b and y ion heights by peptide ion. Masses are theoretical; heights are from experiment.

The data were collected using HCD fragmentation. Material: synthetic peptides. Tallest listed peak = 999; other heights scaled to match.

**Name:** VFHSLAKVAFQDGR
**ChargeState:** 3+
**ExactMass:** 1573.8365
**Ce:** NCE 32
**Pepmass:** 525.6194
peak_mz  RA  Ion
693.33  999  y6+
622.29  629  y5+
232.14  470  y2+
596.33  430  y11++
792.40  430  y7+
475.23  310  y4+
664.86  300  y12++
384.20  240  b3+
655.36  180  b6+
347.17  170  y3+
460.75  110  y8++
991.53  110  y9+
920.49  100  y8+
496.27  90  y9++
471.24  80  b4+
584.32  80  b5+
738.39  70  y13++
175.12  60  y1+
311.65  60  y5++
552.81  60  y10++
783.45  60  b7+
1191.65  60  y11+
247.14  50  b2+
441.76  50  b8++
392.23  40  b7++
1104.62  40  y10+
882.52  10  b8+
$$$$

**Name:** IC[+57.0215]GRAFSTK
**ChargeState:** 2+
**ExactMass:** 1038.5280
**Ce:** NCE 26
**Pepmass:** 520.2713
peak_mz  RA  Ion
463.73  999  y8++
893.43  709  b8+
147.11  689  y1+
766.42  649  y7+
926.45  599  y8+
792.38  400  b7+
248.16  340  y2+
705.35  330  b6+
274.12  300  b2+
335.19  260  y3+
487.24  110  b4+
396.69  100  b7++
447.22  60  b8++
558.28  40  b5+
$$$$

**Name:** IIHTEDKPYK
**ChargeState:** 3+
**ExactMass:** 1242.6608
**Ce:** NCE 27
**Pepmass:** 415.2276
peak_mz  RA  Ion
509.25  999  y8++
565.80  320  y9++
407.23  260  y3+
880.44  140  y7+
325.68  90  y5++
440.72  90  y7++
147.11  80  y1+
535.32  80  y4+
227.18  70  b2+
364.23  70  b3+
310.18  60  y2+
204.12  40  y3++
779.39  40  y6+
268.17  30  y4++
650.35  30  y5+
709.35  30  b6+
549.28  20  b9++
465.28  10  b4+
$$$$

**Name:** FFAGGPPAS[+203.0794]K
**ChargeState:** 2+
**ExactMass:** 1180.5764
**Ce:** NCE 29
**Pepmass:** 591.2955
peak_mz  RA  Ion
295.14  999  b2+
887.45  809  y8+
745.37  290  b8+
702.37  280  y5+
816.41  280  y7+
1034.52  160  y9+
366.18  150  b3+
147.11  90  y1+
$$$$